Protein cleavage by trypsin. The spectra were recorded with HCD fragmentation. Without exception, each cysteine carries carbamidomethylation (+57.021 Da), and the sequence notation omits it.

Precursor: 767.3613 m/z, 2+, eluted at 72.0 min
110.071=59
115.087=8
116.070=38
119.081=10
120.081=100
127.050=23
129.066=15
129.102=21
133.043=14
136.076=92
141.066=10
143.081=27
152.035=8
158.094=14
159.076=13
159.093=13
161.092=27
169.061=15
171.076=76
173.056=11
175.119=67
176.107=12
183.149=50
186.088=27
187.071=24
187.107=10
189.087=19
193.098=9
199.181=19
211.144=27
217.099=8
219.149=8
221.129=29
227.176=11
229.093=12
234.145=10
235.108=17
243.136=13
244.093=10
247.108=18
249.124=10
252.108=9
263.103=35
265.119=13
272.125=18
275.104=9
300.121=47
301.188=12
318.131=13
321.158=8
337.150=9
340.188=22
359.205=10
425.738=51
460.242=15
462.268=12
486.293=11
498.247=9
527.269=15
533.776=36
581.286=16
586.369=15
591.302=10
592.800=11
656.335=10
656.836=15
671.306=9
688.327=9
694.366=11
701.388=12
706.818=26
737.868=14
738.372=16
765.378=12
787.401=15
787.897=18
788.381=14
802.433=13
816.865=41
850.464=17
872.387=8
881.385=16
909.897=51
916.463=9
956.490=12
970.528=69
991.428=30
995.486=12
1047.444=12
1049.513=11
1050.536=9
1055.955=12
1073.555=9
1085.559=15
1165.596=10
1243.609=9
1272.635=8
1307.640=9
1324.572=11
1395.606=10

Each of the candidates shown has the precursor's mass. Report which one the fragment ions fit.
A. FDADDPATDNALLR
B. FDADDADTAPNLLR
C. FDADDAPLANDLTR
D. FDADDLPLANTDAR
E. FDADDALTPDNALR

FDADDPATDNALLR, labeled A.

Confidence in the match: firm
Peak assignments:
175.119,y1
586.369,y5
701.388,y6
802.433,y7
970.528,y9
1085.559,y10
263.103,b2
158.094,y1-NH3
235.108,a2
120.081,imm. F